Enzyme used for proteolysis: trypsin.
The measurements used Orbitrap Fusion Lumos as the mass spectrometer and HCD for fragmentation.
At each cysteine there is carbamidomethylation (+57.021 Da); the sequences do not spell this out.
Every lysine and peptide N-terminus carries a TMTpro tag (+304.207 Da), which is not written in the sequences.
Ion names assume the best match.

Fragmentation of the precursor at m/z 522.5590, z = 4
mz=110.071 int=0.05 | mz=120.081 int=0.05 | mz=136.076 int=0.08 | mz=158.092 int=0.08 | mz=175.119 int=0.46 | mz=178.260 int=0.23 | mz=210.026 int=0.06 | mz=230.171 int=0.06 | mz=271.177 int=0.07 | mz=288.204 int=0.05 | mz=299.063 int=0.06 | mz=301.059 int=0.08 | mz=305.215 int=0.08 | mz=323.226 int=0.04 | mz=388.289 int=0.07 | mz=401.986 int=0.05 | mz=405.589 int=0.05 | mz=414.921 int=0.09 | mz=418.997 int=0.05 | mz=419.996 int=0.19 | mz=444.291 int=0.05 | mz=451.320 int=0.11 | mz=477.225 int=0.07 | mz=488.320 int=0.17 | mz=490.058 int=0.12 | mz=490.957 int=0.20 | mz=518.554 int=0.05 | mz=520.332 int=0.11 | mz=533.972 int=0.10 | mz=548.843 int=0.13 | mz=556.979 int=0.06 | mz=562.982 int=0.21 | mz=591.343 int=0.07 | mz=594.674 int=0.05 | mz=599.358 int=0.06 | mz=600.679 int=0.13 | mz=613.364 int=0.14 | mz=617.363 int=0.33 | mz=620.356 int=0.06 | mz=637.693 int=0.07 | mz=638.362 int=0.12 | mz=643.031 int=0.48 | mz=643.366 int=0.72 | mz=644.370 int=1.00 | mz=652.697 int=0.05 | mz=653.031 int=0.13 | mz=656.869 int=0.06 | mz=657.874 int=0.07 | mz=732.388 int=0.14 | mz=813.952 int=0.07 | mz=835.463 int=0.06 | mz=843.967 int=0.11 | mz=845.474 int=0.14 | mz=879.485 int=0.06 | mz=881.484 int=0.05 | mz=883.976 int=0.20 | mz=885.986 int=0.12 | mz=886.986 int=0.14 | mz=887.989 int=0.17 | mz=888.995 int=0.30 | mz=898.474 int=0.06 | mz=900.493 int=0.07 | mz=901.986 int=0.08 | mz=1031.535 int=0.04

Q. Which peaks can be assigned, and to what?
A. 175.119 [y1 +R], 288.204 [y2 +L], 488.320 [y4 +SL], 617.363 [y5 +E], 732.388 [y6 +D], 845.474 [y7 +L], 1031.535 [y9 +GE], 813.952 [y11²⁺ +YK], 414.921 [b5³⁺], 490.957 [b7³⁺ +LD], 533.972 [b8³⁺ +E], 843.967 [b9²⁺ +S], 562.982 [b9³⁺], 600.679 [b10³⁺ +L], 158.092 [y1-NH3], 271.177 [y2-NH3], 599.358 [y5-H2O], 520.332 [b3-NH3²⁺], 548.843 [b4-NH3²⁺], 613.364 [b5-NH3²⁺], 835.463 [b9-NH3²⁺], 136.076 [Imm-Y], 305.215 [whole tag]

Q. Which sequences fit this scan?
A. RYKGELDESLLR
Reliability: firm, 99%

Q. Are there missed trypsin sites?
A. The missed-cleavage count is 2, with no cut after R1 and K3.

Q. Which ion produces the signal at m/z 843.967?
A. That peak, m/z 843.967, is b9²⁺: the first 9 residues (RYKGELDES), charge 2+.

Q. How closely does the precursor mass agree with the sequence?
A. Taking 522.5581 as the calculated m/z, the error equals +1.8 ppm.

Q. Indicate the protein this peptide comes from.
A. Myomesin-1 (Myom1, Q62234), residues 352 to 363.